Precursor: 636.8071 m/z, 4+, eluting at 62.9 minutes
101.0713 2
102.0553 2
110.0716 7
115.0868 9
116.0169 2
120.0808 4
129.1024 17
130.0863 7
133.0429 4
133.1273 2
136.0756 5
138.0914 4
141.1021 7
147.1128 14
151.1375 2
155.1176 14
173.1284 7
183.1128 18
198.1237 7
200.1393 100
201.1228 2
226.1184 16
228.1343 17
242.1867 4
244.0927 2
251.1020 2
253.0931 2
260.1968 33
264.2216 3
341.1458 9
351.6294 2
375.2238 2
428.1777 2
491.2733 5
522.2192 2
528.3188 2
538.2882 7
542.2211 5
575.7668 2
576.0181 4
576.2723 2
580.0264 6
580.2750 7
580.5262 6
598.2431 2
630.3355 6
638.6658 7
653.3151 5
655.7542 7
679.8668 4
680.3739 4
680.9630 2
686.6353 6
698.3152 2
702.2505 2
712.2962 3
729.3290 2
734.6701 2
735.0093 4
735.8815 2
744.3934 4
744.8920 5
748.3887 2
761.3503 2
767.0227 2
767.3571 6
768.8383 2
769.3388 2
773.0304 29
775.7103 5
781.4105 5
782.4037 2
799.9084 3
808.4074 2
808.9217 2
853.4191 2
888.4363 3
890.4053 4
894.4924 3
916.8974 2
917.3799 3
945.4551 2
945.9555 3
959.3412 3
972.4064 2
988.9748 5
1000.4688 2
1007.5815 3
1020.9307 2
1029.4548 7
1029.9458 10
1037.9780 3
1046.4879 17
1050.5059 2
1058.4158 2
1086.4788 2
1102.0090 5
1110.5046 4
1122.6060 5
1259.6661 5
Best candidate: NLPQDSNC[Carbamidomethyl]QEVHDLLKDYDLK, probability 0.99
PTMs: carbamidomethylation on C8 | Cleavages seen: 17 of 20 | Source protein: Ribonucleoprotein PTB-binding 2 (RAVER2, Q9HCJ3) | Residues: 75-95 | Order not fixed by the main ion series: N1-L2, P3-Q4, C8-Q9
Fragment ions: 101.0713 is immonium Q; 102.0553 is immonium E; 110.0716 is immonium H; 129.1024 is y1-H2O; 130.0863 is y1-NH3; 133.0429 is immonium C(cam); 136.0756 is immonium Y; 147.1128 is y1; 198.1237 is int. PQ-CO; 200.1393 is a2; 226.1184 is int. PQ; 228.1343 is b2; 242.1867 is y2-H2O; 244.0927 is int. QD; 253.0931 is int. HD; 260.1968 is y2; 341.1458 is int. PQD; 375.2238 is y3; 428.1777 is int. PQDS; 522.2192 is int. KDYD; 538.2882 is y4; 542.2211 is int. PQDSN; 580.0264 is y19^4; 580.2750 is y19^4 M+1; 580.5262 is y19^4 M+2; 630.3355 is y10^2; 653.3151 is y5; 679.8668 is y11^2; 680.3739 is y11^2 M+1; 702.2505 is int. PQDSNC[Carbamidomethyl]; 735.8815 is y12-NH3^2; 744.3934 is y12^2; 744.8920 is y12^2 M+1; 773.0304 is y19^3; 781.4105 is y6; 799.9084 is y13-NH3^2; 888.4363 is y14^2; 894.4924 is y7; 945.4551 is y15^2; 945.9555 is y15^2 M+1; 988.9748 is y16^2; 1007.5815 is y8; 1037.9780 is y17-NH3^2; 1046.4879 is y17^2; 1102.0090 is y18-NH3^2; 1122.6060 is y9; 1259.6661 is y10

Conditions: Material from Homo sapiens was analysed. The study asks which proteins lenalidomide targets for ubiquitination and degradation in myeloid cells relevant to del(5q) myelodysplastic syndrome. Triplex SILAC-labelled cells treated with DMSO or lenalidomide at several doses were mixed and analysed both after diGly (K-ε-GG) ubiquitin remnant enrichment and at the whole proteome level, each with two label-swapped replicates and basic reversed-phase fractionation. Sample details: extract: whole proteome; method: triplex SILAC (light/medium/heavy), basic reversed-phase fractionation, Q Exactive; silac mix: light DMSO, medium lenalidomide 1 uM, heavy lenalidomide 10 uM; fraction: 01. Proteins were subjected to digestion with trypsin. Fragmentation | HCD.